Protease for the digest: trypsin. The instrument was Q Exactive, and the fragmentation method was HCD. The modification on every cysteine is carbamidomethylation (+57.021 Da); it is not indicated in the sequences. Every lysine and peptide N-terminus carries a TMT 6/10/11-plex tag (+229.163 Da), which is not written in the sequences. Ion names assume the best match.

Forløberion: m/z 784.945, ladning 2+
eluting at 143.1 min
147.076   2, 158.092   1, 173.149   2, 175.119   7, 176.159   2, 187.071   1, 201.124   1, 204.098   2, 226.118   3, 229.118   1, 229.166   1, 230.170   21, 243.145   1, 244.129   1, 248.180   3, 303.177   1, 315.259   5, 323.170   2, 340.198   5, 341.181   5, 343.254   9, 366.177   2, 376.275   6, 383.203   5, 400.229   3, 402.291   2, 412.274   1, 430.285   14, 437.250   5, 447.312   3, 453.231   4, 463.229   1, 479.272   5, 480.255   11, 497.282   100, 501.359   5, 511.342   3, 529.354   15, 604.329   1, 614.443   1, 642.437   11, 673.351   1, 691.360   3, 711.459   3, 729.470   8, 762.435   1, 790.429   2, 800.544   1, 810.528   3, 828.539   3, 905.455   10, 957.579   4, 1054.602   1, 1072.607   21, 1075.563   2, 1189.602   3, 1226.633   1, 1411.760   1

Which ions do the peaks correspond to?
y_1 +R (175.12) | y_2 +Q (303.18) | y_3 +P (400.23) | y_4 +P (497.28) | y_11 (1226.63) | b_1 +L (343.25) | b_2 +S (430.29) | b_3 +V (529.35) | b_4 +I (642.44) | b_5 +S (729.47) | b_6 +V (828.54) | b_7 +E (957.58) | b_8 +D (1072.61) | y_1-NH3 (158.09) | y_3-NH3 (383.20) | y_4-H2O (479.27) | y_4-NH3 (480.26) | b_2-H2O (412.27) | b_3-H2O (511.34) | b_5-H2O (711.46) | b_6-H2O (810.53) | b_8-H2O (1054.60) | a_1 (315.26) | a_2 (402.29) | a_3 (501.36) | a_4 (614.44) | a_6 (800.54) | int IS (201.12) | int PQ (226.12) | int VE (229.12) | int PPQ (323.17) | cleaved tag (230.17)

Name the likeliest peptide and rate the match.
1. LSVISVEDPPQR - confident, 99%

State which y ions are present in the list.
y1, y2, y3, y4 and y11.

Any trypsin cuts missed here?
No, none.